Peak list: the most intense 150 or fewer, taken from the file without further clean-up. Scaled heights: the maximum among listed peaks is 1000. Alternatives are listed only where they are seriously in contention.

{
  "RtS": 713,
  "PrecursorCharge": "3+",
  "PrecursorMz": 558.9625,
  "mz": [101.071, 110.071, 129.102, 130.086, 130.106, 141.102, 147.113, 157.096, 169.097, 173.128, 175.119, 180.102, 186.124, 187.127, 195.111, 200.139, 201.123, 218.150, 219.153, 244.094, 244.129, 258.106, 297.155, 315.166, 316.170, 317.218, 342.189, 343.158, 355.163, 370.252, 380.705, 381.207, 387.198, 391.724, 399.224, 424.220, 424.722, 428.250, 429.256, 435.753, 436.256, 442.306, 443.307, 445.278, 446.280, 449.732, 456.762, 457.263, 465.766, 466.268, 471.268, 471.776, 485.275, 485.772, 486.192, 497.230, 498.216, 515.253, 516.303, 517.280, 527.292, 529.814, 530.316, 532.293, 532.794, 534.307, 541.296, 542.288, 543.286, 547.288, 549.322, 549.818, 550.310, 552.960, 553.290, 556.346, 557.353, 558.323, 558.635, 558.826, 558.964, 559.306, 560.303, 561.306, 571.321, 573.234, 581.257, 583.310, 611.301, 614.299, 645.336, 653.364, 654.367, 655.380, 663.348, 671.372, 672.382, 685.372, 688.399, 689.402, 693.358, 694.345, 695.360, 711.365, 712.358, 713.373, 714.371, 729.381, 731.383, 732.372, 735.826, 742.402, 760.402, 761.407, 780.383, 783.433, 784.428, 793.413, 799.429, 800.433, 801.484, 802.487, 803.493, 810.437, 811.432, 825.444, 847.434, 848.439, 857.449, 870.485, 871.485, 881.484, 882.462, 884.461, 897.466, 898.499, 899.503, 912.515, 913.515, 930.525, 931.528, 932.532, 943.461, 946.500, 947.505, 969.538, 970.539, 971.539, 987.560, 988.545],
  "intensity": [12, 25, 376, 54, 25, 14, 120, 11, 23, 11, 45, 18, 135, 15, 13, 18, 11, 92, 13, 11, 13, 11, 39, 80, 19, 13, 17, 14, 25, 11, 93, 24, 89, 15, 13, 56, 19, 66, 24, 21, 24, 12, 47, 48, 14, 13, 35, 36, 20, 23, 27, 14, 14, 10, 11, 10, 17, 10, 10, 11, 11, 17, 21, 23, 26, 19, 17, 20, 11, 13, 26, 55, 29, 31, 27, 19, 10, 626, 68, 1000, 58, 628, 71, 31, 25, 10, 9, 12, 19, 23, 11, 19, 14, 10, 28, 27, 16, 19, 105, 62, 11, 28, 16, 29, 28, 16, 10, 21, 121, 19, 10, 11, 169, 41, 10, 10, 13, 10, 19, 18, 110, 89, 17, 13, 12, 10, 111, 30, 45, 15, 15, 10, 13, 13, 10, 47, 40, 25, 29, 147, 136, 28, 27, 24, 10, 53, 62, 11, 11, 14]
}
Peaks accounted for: y1 +K at 147.113, y4 +QMK at 534.307, y5 +E at 663.348, y6 +P at 760.402, y6^2 at 380.705, y7 +S at 847.434, y7^2 at 424.220, y8 +V at 946.500, y11^2 +EIT at 645.336, b2 +QE at 258.106, b6 at 729.381, y1-H2O at 129.102, y1-NH3 at 130.086, y4-NH3 at 517.280, b4-H2O at 497.230, b4-NH3 at 498.216, b5-NH3 at 611.301, b6-H2O at 711.365, b6-NH3 at 712.358, b7-H2O at 810.437, b8-H2O at 897.466, b8-NH3^2 at 449.732, a1 at 101.071, precursor-H2O^3 at 552.960, precursor^3 at 558.964, internal PEQ at 355.163, internal PEQMK at 614.299, y1-H2O M+1 at 130.106, y6^2 M+1 at 381.207, y7^2 M+1 at 424.722, precursor-H2O^3 M+1 at 553.290, y6 M+1 at 761.407, y7 M+1 at 848.439, y8 M+1 at 947.505
Rank 1: QEKEITVSPEQMKK (confident)
Molecular formula: C71H123N19O25S | Mass error: -0.1 ppm | Bonds covered: 8 of 13 | Protein: Peptidyl-prolyl cis-trans isomerase (Amuc_1282, B2URM2) | Location: 37-50 | Protein's organism: Akkermansia muciniphila

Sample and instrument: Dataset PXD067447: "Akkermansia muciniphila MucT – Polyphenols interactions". Organism: Akkermansia muciniphila ATCC BAA-835. Recorded for this sample: strain: MucT (ATCC BAA-835); material: cells; medium: basal medium; treatment: vehicle control; time: 21 h. The digest was prepared with trypsin. Precursors were fragmented using HCD; instrument: Orbitrap Exploris 480.